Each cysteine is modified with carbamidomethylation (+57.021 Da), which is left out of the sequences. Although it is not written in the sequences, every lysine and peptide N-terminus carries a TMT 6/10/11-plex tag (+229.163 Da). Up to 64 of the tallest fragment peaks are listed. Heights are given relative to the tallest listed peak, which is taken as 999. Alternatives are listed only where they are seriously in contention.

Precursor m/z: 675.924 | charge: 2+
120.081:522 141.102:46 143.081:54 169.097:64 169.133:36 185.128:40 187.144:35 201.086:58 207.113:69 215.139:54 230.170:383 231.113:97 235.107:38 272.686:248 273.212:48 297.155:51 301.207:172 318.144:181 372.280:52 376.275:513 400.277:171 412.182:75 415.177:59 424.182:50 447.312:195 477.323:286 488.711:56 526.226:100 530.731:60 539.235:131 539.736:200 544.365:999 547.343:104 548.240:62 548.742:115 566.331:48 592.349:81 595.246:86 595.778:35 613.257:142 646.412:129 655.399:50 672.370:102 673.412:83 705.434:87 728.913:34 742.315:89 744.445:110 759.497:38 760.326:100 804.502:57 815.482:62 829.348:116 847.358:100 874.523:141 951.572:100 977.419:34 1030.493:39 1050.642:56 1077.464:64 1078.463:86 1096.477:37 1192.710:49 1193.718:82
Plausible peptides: {"AVFVIN[Deamidated]TK": "confident, 99%"}
Theoretical neutral mass: 1349.8324 Da
Explained intensity: 38%
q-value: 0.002
Measured neutral mass: 1349.833 Da
Order not fixed by the main ion series: none
Annotated peaks: imm. F 120.081; cleaved tag 230.170; a1 273.212; b1 301.207; a2 372.280; y1 376.275; b2 400.277; y2 477.323; b3 547.343; y3 592.349; b4 646.412; y4 705.434; b5 759.497; y5 804.502; b6 874.523; y6 951.572; y7 1050.642

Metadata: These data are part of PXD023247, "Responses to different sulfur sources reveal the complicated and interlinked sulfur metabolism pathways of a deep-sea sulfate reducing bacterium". The sample is from Oceanidesulfovibrio marinus. Conditions of this sample: run type: fraction series; strain: CS1; material: cells. For digestion, trypsin was used. Instrument: Q Exactive Plus, HCD.